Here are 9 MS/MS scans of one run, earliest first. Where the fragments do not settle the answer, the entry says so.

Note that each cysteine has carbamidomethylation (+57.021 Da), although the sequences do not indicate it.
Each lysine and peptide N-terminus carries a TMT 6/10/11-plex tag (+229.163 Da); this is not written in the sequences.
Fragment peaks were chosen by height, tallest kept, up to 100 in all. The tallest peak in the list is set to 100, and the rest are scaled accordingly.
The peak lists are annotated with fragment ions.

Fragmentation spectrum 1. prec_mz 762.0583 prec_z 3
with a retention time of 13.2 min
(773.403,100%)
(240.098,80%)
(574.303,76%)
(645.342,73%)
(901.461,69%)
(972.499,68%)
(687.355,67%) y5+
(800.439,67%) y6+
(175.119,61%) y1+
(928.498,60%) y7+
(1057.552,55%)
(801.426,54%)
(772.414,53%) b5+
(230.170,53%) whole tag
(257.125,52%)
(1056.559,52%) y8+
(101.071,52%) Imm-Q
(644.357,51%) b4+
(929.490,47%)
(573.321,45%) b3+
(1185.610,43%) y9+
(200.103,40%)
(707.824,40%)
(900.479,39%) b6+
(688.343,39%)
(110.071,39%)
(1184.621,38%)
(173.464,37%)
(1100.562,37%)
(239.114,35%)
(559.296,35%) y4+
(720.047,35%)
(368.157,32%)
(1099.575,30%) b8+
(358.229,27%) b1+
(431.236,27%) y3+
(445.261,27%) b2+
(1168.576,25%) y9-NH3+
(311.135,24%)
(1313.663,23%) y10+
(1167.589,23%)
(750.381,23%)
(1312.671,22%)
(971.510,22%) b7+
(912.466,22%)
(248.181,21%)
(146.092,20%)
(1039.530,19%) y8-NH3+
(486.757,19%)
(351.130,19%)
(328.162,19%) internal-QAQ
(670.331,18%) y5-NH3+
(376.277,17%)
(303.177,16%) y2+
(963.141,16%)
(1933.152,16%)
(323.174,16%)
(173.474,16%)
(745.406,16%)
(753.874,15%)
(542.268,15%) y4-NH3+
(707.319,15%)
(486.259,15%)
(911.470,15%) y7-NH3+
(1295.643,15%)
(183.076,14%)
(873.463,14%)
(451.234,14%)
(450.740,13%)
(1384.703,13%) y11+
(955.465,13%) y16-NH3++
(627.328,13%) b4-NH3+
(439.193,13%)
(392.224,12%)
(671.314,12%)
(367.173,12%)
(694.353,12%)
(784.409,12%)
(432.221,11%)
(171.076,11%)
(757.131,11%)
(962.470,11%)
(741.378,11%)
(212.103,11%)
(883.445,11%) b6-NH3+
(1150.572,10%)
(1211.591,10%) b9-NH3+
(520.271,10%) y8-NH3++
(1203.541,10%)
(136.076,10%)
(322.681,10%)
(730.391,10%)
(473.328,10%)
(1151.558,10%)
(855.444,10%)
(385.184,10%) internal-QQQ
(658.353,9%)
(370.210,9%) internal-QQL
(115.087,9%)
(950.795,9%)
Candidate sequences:
* QSQAQQAQQ[+0.9840]QQLQQQQR, unlikely, 30%
* QSQAQ[+0.9840]QAQQQQLQQQQR, unlikely, 20%
* QSQ[+0.9840]AQQAQQQQLQQQQR, unlikely, 15%
* QSQAQQAQ[+0.9840]QQQLQQQQR, unlikely, 15%
The peaks do not settle the modification site.

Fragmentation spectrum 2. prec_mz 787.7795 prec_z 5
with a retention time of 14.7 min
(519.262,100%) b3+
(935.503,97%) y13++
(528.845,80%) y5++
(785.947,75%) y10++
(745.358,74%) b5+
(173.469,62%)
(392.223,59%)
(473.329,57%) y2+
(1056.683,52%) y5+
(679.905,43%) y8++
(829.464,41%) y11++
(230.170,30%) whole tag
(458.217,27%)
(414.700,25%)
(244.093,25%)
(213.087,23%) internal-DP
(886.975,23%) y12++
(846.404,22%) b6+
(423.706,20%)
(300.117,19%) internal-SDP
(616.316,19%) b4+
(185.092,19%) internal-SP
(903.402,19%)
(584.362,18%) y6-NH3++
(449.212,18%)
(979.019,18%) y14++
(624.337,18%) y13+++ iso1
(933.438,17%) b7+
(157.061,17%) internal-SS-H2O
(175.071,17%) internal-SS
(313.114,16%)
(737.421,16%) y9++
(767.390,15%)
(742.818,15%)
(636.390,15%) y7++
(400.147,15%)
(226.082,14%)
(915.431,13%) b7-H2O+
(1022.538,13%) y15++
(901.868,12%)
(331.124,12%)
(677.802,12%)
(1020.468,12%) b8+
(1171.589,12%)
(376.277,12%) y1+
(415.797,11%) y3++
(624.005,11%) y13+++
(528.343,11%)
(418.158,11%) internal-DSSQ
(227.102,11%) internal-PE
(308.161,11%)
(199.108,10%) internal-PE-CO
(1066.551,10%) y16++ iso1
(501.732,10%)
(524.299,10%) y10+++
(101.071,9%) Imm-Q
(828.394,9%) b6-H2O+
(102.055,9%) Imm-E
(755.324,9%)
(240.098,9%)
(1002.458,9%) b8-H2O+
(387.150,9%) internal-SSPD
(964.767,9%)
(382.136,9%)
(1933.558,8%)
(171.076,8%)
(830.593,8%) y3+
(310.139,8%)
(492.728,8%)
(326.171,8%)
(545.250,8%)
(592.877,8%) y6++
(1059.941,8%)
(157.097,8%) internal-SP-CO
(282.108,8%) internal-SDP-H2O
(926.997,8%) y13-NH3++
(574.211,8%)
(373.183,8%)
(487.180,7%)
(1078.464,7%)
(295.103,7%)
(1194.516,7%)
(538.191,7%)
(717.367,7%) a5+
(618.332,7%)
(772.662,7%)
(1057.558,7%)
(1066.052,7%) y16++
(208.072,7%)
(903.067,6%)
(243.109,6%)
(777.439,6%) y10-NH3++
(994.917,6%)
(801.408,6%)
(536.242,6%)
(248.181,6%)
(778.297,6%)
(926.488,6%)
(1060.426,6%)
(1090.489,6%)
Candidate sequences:
* SSDPETSSSSSSSSSSSSSSPDSPDSSQPEKPK at M+1, confident, 99%

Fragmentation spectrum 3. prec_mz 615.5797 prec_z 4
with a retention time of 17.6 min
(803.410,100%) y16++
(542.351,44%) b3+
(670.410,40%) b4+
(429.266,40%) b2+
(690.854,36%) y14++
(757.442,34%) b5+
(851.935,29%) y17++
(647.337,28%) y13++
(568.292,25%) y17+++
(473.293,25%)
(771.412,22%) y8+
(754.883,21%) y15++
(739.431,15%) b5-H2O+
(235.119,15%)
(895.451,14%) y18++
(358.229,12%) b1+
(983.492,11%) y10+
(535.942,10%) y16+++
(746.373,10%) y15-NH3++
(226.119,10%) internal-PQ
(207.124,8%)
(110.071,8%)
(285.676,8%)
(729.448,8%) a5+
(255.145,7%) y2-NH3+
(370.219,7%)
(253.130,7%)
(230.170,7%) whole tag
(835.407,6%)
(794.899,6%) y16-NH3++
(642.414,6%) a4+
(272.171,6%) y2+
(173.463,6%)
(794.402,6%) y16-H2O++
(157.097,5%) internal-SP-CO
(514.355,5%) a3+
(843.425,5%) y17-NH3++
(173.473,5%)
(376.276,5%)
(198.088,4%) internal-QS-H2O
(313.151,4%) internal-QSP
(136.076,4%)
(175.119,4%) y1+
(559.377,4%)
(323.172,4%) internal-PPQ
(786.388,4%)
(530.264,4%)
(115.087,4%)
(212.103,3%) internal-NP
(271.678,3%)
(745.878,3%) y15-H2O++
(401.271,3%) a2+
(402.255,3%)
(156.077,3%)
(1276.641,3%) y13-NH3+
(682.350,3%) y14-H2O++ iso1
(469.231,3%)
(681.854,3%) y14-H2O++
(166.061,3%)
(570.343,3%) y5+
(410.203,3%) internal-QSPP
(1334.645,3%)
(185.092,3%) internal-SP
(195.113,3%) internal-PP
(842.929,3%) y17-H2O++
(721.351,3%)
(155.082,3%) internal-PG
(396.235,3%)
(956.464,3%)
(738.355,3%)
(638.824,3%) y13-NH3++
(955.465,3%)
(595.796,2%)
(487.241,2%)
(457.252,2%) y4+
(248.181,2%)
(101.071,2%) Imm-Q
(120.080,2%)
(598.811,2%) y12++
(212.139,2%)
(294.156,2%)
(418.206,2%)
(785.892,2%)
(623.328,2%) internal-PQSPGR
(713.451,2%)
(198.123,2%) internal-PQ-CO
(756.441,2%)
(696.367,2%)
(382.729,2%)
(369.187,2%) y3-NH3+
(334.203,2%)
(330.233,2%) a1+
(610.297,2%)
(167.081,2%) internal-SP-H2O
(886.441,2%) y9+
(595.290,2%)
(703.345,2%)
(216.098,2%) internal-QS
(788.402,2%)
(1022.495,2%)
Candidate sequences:
* QALQSPPQSPGRPN[+0.9840]GSGLANPR, confident, 99%

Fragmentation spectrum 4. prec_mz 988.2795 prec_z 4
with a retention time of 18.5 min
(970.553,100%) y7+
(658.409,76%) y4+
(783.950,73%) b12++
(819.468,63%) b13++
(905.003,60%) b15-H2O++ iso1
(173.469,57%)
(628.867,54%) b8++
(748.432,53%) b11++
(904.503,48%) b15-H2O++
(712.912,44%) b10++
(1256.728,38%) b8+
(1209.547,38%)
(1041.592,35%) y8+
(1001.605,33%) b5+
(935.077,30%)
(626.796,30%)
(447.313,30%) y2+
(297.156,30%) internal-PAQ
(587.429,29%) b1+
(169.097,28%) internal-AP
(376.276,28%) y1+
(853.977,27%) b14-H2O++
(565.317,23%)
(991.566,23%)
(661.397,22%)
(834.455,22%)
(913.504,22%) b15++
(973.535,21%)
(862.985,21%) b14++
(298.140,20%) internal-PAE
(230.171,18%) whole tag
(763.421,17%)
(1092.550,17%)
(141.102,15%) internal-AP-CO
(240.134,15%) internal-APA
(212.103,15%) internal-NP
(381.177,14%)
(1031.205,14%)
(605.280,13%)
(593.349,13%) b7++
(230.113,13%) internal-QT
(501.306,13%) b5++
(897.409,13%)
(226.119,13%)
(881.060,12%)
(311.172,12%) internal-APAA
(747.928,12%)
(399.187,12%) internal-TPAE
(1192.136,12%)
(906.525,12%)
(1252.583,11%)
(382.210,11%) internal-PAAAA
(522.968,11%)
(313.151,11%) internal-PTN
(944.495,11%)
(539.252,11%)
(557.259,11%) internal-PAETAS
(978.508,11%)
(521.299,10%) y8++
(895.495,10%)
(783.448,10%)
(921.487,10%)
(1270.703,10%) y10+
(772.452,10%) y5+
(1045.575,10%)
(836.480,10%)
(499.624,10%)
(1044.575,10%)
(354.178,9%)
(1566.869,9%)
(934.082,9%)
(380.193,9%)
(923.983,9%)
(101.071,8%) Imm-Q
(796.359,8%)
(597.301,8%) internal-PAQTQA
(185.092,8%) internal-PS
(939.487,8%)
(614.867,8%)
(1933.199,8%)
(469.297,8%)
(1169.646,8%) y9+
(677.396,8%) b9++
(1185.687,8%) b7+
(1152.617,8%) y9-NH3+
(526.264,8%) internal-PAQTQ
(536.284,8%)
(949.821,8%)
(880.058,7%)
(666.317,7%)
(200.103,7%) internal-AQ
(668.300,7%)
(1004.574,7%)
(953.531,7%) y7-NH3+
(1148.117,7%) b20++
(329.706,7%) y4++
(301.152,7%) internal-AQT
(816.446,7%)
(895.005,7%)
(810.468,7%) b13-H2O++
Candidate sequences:
* KPSTEPSAPAAAASTPAETASPAQTQAPTNPNAK at M+2, probable, 95%
* KPSTEPSAPAAAASTPAETASPAQ[+0.9840]TQAPTNPNAK at M+1, unlikely, 5%
Either deamidation, or the instrument picked a heavier isotope.

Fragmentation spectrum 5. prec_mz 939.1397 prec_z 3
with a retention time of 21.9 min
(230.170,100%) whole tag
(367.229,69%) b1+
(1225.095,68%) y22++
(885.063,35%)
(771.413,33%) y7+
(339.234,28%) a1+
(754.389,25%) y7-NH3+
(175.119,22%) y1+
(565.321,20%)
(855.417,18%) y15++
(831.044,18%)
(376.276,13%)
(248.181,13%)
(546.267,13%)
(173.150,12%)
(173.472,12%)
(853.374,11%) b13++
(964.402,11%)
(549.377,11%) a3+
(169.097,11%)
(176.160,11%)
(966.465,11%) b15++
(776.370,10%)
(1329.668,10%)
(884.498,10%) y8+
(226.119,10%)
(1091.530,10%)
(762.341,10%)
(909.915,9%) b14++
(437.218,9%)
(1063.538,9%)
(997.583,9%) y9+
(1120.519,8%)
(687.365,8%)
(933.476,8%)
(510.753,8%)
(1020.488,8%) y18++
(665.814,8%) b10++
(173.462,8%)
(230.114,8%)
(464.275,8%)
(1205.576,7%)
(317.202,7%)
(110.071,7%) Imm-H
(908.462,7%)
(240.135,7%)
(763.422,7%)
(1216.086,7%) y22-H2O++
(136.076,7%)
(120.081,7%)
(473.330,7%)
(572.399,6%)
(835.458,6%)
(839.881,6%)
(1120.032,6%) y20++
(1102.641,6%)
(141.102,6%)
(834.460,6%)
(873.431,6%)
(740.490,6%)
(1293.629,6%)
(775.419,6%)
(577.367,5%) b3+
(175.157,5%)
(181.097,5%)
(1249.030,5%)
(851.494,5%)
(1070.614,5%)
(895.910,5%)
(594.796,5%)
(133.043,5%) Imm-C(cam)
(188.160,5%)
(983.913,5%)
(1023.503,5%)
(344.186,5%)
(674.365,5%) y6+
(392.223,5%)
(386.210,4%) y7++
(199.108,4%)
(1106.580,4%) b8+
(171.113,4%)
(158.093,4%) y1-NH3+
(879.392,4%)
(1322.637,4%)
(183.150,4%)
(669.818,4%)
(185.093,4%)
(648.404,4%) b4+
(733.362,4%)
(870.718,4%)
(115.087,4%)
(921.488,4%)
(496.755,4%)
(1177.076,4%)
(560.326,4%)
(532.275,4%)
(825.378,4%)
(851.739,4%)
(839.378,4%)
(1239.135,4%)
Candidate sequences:
* HPIAQTNDSDSCQIIIPQSQVGR with a sodium ion in place of a proton (+21.982 Da) (unlocalised), probable, 90%

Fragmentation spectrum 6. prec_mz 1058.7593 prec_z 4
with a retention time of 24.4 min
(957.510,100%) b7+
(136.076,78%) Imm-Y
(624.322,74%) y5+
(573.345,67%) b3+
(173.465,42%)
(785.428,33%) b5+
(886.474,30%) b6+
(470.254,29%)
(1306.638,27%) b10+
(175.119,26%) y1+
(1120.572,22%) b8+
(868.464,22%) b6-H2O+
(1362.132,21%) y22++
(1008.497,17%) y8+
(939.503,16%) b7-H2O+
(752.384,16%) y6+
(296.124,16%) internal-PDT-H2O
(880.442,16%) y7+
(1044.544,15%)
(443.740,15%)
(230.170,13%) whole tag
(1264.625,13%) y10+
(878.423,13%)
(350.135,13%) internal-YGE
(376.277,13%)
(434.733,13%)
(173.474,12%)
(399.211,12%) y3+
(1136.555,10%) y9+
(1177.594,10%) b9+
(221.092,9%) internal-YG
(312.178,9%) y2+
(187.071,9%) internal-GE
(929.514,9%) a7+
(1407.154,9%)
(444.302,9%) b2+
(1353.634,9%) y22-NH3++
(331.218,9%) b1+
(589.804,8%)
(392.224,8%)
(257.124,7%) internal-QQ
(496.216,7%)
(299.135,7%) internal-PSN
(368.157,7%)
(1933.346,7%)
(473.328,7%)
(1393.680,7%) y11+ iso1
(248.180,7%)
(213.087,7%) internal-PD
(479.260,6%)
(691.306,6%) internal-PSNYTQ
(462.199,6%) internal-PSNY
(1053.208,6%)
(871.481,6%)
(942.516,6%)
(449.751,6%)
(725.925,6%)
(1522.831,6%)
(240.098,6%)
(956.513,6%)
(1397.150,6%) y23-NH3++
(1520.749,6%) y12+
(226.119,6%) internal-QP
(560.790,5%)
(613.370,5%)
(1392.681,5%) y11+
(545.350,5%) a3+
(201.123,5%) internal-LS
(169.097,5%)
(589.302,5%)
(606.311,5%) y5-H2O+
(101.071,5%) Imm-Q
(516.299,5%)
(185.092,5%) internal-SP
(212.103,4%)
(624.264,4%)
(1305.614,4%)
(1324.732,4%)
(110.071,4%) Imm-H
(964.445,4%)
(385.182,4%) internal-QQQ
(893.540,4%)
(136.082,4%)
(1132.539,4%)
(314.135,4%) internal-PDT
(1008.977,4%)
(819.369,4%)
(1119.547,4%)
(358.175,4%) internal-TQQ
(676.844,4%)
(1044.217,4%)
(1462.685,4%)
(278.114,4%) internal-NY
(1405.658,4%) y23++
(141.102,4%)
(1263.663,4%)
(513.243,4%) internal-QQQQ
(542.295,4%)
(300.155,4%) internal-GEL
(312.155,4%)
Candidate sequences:
* TIEPDTAYGELSPSNYTQQQQQQQQQQQQPQSHR at M+3, probable, 90%

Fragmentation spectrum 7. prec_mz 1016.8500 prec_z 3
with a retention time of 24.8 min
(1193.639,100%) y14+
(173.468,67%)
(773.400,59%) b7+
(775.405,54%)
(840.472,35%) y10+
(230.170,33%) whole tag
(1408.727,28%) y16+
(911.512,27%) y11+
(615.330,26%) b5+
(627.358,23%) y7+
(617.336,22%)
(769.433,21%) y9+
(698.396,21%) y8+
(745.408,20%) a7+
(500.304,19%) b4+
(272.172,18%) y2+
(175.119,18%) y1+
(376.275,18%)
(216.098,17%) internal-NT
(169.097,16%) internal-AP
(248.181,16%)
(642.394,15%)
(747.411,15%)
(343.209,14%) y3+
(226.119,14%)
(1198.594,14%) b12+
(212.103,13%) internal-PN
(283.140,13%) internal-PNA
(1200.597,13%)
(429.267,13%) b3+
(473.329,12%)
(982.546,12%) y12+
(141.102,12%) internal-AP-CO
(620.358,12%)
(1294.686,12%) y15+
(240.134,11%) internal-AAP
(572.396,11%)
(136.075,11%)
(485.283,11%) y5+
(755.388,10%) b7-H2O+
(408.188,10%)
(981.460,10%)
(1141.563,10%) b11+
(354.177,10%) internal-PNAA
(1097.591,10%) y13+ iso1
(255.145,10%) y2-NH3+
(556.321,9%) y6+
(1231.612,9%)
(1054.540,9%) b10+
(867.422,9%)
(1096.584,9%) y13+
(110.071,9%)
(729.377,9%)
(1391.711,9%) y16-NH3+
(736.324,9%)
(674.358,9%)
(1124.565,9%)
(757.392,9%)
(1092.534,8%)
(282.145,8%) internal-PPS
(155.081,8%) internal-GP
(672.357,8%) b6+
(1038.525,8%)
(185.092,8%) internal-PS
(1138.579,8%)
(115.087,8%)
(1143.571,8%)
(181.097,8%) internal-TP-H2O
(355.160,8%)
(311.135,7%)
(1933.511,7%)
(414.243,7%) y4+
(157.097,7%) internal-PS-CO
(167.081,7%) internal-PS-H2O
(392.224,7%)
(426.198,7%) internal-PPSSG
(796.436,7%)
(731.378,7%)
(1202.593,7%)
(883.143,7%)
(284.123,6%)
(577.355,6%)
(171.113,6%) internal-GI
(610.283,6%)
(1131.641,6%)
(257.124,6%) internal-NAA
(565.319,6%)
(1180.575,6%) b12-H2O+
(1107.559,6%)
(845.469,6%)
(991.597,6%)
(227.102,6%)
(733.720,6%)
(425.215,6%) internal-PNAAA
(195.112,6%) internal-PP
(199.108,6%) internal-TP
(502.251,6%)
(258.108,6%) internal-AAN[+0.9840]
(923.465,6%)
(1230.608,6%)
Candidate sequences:
* AGAAN[+0.9840]GTPPSSGPSSGINTPNAAAAAAAAAAPR at M+1, probable, 90%

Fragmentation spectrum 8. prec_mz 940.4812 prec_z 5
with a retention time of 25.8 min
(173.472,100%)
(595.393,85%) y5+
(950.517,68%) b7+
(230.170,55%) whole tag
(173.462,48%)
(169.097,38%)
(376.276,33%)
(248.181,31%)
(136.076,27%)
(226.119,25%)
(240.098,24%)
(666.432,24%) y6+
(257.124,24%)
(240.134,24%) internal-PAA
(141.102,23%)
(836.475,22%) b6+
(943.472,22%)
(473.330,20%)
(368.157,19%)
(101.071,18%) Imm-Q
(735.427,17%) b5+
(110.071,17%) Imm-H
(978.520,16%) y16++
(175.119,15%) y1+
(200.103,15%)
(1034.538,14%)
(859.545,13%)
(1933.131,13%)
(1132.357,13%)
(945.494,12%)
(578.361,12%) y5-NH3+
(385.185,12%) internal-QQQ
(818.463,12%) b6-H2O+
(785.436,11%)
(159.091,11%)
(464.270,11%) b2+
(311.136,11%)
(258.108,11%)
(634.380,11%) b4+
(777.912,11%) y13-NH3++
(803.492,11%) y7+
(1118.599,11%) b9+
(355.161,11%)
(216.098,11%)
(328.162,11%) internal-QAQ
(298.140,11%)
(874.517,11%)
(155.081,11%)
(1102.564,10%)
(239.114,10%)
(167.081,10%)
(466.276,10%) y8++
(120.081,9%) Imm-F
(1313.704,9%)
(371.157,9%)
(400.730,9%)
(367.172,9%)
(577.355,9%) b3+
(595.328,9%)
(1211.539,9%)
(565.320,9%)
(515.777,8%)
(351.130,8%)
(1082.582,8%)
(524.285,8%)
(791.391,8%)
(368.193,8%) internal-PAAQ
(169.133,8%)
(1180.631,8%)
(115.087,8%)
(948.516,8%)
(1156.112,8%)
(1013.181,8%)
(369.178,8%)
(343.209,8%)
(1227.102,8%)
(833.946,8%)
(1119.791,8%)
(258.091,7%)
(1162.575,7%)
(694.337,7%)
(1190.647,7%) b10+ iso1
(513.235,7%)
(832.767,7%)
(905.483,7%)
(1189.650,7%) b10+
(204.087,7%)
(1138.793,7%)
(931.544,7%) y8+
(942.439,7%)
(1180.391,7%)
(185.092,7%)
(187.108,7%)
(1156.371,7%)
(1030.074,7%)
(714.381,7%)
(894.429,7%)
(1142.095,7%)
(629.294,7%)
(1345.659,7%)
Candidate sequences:
* SFLGTTNPAAQAQAQQQQQQQQQQQQQQQQQQHAPPILR at M+3, possible, 50%

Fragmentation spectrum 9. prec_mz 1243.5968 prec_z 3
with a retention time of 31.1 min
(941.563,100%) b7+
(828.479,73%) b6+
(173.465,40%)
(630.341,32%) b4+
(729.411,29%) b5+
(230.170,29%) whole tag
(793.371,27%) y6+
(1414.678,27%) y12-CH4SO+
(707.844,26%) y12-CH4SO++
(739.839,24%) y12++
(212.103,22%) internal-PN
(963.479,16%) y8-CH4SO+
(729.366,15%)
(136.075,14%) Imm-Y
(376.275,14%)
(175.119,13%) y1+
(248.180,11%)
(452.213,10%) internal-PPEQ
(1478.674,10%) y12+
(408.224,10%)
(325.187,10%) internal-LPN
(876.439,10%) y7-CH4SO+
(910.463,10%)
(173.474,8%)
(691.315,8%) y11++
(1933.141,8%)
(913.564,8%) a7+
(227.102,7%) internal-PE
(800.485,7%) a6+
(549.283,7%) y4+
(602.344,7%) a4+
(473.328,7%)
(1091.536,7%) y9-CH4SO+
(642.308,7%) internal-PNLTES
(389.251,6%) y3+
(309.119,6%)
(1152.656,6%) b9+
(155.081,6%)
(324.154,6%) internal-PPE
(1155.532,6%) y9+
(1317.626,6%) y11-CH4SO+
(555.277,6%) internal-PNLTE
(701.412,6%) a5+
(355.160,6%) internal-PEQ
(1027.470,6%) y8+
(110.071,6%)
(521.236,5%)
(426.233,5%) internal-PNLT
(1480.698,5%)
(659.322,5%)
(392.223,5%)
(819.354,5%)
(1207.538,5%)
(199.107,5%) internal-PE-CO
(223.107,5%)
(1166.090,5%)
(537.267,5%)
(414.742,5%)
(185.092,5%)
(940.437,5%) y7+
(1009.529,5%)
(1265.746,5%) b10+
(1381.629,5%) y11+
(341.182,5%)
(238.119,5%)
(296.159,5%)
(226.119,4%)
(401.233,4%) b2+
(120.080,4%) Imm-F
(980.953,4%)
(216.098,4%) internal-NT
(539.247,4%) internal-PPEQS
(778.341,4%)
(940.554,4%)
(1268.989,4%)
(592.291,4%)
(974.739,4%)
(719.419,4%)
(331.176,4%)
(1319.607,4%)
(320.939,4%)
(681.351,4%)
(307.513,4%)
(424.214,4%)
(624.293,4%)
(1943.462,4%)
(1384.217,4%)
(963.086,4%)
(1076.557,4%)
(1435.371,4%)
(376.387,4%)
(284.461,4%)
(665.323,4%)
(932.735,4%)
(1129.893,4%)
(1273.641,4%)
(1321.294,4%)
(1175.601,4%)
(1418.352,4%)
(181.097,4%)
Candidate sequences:
* GNTQVVLPNLTESYSSSQDPPEQSFPM[+15.9949]CTIR at M+1, probable, 90%
* GNTQVVLPNLTESYSSSQ[+0.9840]DPPEQSFPM[+15.9949]CTIR, unlikely, 10%
Either deamidation, or the instrument picked a heavier isotope.

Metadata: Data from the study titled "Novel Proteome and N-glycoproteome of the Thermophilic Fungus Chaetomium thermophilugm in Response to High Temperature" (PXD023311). Sample: Thermochaetoides thermophila. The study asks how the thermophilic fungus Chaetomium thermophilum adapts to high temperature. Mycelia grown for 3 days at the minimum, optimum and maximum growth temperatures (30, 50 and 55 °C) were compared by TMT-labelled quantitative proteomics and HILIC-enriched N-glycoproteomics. Conditions of this sample: strain: CGMCC 3.17990; material: mycelium; medium: CCM medium; time: 3 days growth; temperature: 30, 50 and 55 °C mixed in one TMT set; fraction: 3. Digest: trypsin. Mass spectrometer Q Exactive Plus, fragmentation HCD.